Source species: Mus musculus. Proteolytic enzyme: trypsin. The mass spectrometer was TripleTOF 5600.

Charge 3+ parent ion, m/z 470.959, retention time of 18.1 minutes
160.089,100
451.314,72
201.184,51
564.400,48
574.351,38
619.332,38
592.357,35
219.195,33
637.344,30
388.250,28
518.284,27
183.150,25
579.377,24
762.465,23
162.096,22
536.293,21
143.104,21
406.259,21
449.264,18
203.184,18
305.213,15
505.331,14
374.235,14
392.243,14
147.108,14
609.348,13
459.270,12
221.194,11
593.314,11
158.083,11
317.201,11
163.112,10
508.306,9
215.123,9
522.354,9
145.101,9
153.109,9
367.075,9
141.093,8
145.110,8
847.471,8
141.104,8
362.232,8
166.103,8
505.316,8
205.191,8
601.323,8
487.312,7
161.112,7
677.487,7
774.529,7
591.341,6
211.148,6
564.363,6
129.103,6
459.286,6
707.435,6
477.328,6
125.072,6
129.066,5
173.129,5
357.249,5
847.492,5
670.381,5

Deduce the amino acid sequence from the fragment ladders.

Precursor: m/z 470.959; charge: 3+; neutral mass: 1409.855 Da.

y ions: C-terminus first, starting mass water plus a proton (19.018):
y1 451.314: +432.296 = K(+304.21)
y2 564.400: +113.086 = L/I
y3 677.487: +113.087 = L/I
y4 774.529: +97.042 = P
Gap from the last y ion to MH+: 636.33 = a stretch that the mass alone does not identify

b ions in order from the N-terminus, measured from a proton (1.007):
b1 392.243: +391.236 = S with the terminal +304.21
b2 449.264: +57.021 = G
b3 536.293: +87.029 = S
b4 637.344: +101.051 = T
b6 847.492: +210.148 = perhaps L/I + P (order unknown)
Delta mass, final b ion to full peptide (MH+ minus water): 545.36 = a stretch that the mass alone does not identify

The peptide matched here is (itraq8)-SGSTPILK(itraq8); its mass is calculated as 1409.870 Da. These steps cannot tell L from I.

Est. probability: 0.99
Peak labels: y1 451.314, y2 564.400, b4-18 619.332, b4 637.344, b3-18 518.284, b3 536.293, b2 449.264, tag ion 305.213, b1 392.243, a4 609.348, a3 508.306, y3 677.487, y4 774.529, b6 847.492